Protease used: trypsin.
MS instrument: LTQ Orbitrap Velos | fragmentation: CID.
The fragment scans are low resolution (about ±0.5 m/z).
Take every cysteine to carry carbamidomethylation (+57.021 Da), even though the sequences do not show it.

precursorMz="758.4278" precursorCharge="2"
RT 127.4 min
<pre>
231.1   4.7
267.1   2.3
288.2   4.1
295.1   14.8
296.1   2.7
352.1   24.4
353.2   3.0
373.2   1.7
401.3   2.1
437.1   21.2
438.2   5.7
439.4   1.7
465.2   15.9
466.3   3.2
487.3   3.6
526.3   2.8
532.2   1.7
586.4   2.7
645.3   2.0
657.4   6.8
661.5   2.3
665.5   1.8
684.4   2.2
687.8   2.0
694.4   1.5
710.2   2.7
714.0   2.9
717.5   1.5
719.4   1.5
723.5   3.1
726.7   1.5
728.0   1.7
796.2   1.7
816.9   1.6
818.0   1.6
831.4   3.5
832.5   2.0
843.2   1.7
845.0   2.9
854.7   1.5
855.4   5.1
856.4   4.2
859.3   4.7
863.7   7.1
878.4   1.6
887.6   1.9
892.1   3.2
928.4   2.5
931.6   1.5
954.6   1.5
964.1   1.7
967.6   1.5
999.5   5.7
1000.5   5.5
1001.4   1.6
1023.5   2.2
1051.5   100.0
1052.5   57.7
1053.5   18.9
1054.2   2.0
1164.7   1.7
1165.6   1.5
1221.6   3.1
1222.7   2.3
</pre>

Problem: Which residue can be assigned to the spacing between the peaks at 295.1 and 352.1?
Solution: A difference of 57.0 is observed; it matches glycine (G), residue mass 57.0.

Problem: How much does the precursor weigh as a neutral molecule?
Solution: The value is 1514.841 Da, the product of (m/z − 1.00728) and 2.

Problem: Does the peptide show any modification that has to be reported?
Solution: Yes, it has oxidation on M1 and a heavy SILAC label on K14.

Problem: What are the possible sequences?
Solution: M[Oxidation]FGIPVVVAVNAFK[Label:13C(6)15N(2)] (very high, 99%)

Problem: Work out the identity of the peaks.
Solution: y3 at 373.2; y4 at 487.3; y5 at 586.4; y6 at 657.4; y8 at 855.4; y10 at 1051.5; y10 2+ at 526.3; y12 at 1221.6; b2 at 295.1; b3 at 352.1; b4 at 465.2; b6 at 661.5; a2 at 267.1; a4 at 437.1; a8 at 831.4; b3 isotope at 353.2; b4 isotope at 466.3; y10 isotope at 1052.5; y12 isotope at 1222.7

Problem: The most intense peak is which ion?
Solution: At m/z 1051.5: y10, corresponding to the last 10 residues (PVVVAVNAFK), charge 1+.

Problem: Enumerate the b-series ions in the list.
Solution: b2, b3, b4 and b6.